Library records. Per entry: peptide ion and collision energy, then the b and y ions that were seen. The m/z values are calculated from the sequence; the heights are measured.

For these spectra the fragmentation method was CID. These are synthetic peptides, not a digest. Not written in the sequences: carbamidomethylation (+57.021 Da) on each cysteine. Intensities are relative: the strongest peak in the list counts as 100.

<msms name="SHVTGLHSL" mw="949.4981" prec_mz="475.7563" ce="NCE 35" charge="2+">
<ms2>
<Peak mz="219.134" RelativeIntensity="13" assignment="y2"/>
<Peak mz="225.098" RelativeIntensity="95" assignment="b2"/>
<Peak mz="324.167" RelativeIntensity="64" assignment="b3"/>
<Peak mz="356.193" RelativeIntensity="15" assignment="y3"/>
<Peak mz="366.693" RelativeIntensity="54" assignment="b7(2+)"/>
<Peak mz="410.209" RelativeIntensity="58" assignment="b8(2+)"/>
<Peak mz="425.214" RelativeIntensity="11" assignment="b4"/>
<Peak mz="432.240" RelativeIntensity="19" assignment="y8(2+)"/>
<Peak mz="469.277" RelativeIntensity="8" assignment="y4"/>
<Peak mz="482.236" RelativeIntensity="1" assignment="b5"/>
<Peak mz="526.298" RelativeIntensity="17" assignment="y5"/>
<Peak mz="595.320" RelativeIntensity="25" assignment="b6"/>
<Peak mz="627.346" RelativeIntensity="73" assignment="y6"/>
<Peak mz="726.414" RelativeIntensity="100" assignment="y7"/>
<Peak mz="732.379" RelativeIntensity="18" assignment="b7"/>
<Peak mz="819.411" RelativeIntensity="2" assignment="b8"/>
</ms2>
</msms>

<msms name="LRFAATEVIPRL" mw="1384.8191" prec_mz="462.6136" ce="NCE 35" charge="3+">
<ms2>
<Peak mz="193.132" RelativeIntensity="2" assignment="y3(2+)"/>
<Peak mz="249.674" RelativeIntensity="6" assignment="y4(2+)"/>
<Peak mz="299.208" RelativeIntensity="9" assignment="y5(2+)"/>
<Peak mz="330.695" RelativeIntensity="4" assignment="b6(2+)"/>
<Peak mz="363.729" RelativeIntensity="4" assignment="y6(2+)"/>
<Peak mz="385.256" RelativeIntensity="89" assignment="y3"/>
<Peak mz="395.216" RelativeIntensity="26" assignment="b7(2+)"/>
<Peak mz="414.253" RelativeIntensity="6" assignment="y7(2+)"/>
<Peak mz="417.261" RelativeIntensity="3" assignment="b3"/>
<Peak mz="444.751" RelativeIntensity="100" assignment="b8(2+)"/>
<Peak mz="449.771" RelativeIntensity="1" assignment="y8(2+)"/>
<Peak mz="488.298" RelativeIntensity="2" assignment="b4"/>
<Peak mz="498.340" RelativeIntensity="33" assignment="y4"/>
<Peak mz="501.293" RelativeIntensity="80" assignment="b9(2+)"/>
<Peak mz="559.335" RelativeIntensity="4" assignment="b5"/>
<Peak mz="597.408" RelativeIntensity="24" assignment="y5"/>
<Peak mz="627.870" RelativeIntensity="3" assignment="b11(2+)"/>
<Peak mz="636.875" RelativeIntensity="1" assignment="y11(2+)"/>
<Peak mz="660.383" RelativeIntensity="5" assignment="b6"/>
<Peak mz="726.451" RelativeIntensity="3" assignment="y6"/>
<Peak mz="789.425" RelativeIntensity="11" assignment="b7"/>
<Peak mz="888.494" RelativeIntensity="15" assignment="b8"/>
</ms2>
</msms>

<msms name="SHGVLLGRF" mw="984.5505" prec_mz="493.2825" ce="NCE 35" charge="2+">
<ms2>
<Peak mz="166.086" RelativeIntensity="1" assignment="y1"/>
<Peak mz="225.098" RelativeIntensity="43" assignment="b2"/>
<Peak mz="282.120" RelativeIntensity="12" assignment="b3"/>
<Peak mz="322.187" RelativeIntensity="2" assignment="y2"/>
<Peak mz="379.209" RelativeIntensity="17" assignment="y3"/>
<Peak mz="381.188" RelativeIntensity="18" assignment="b4"/>
<Peak mz="410.743" RelativeIntensity="25" assignment="b8(2+)"/>
<Peak mz="449.767" RelativeIntensity="21" assignment="y8(2+)"/>
<Peak mz="605.377" RelativeIntensity="43" assignment="y5"/>
<Peak mz="607.356" RelativeIntensity="13" assignment="b6"/>
<Peak mz="704.445" RelativeIntensity="15" assignment="y6"/>
<Peak mz="761.467" RelativeIntensity="100" assignment="y7"/>
</ms2>
</msms>

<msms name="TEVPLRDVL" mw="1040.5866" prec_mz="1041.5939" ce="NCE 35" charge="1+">
<ms2>
<Peak mz="502.298" RelativeIntensity="2" assignment="y4"/>
<Peak mz="696.404" RelativeIntensity="7" assignment="b6"/>
<Peak mz="712.435" RelativeIntensity="9" assignment="y6"/>
<Peak mz="811.504" RelativeIntensity="100" assignment="y7"/>
<Peak mz="910.499" RelativeIntensity="10" assignment="b8"/>
<Peak mz="940.546" RelativeIntensity="1" assignment="y8"/>
</ms2>
</msms>